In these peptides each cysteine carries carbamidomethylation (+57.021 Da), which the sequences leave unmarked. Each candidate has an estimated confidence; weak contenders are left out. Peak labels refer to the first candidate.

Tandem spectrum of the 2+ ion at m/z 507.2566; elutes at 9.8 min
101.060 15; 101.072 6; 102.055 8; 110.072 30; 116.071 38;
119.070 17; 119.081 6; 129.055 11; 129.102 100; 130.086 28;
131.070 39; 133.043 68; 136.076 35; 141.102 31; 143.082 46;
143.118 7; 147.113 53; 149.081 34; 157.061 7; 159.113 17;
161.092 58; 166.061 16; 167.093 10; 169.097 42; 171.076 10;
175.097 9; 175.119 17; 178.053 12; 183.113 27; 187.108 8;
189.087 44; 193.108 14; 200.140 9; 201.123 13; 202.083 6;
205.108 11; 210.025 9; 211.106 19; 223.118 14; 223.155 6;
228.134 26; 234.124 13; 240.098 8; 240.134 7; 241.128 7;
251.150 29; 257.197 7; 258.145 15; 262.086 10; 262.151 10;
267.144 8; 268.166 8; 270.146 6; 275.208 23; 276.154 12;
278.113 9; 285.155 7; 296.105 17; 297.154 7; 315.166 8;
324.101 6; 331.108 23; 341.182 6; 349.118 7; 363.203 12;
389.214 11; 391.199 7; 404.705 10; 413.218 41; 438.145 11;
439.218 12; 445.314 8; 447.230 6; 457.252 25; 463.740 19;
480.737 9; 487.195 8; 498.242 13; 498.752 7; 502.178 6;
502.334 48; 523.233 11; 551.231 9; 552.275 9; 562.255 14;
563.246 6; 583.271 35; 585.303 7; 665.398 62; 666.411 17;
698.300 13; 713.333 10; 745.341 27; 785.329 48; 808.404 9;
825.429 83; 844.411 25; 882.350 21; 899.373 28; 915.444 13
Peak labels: y1 +K = 147.113 | y2 +K = 275.208 | y4 +GI = 445.314 | y5 +G = 502.334 | y6 +Y = 665.398 | y7 +C = 825.429 | y7 2+ = 413.218 | y8 2+ +T = 463.740 | b2 +ST = 189.087 | b3 +C = 349.118 | y1-H2O = 129.102 | y1-NH3 = 130.086 | y2-H2O = 257.197 | y7-NH3 = 808.404 | y7-NH3 2+ = 404.705 | b2-H2O = 171.076 | b3-H2O = 331.108 | a2 = 161.092 | internal GGI = 228.134 | internal YGG = 278.113 | internal YGGI = 391.199 | internal CYGG = 438.145 | imm(C(cam)) = 133.043 | imm(Y) = 136.076
Peptide candidates: {"STCYGGIKK": "firm, 99%"}
Modified residues: only the fixed ones; Monoisotopic mass: 1012.5012 Da; Share of listed intensity explained: 41%; Backbone bonds with an ion: 7 of 8; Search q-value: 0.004; Protein's organism: Homo sapiens; Residues whose order the peaks leave open: G6-I7

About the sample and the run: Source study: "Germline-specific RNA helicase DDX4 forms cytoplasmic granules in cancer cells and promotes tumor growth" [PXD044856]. The biological material was derived from Homo sapiens. Experimental condition: treatment: control IgG immunoprecipitation; extract: immunoprecipitate. Enzyme: trypsin. Tandem mass spectra were obtained on LTQ Orbitrap Elite by means of HCD fragmentation.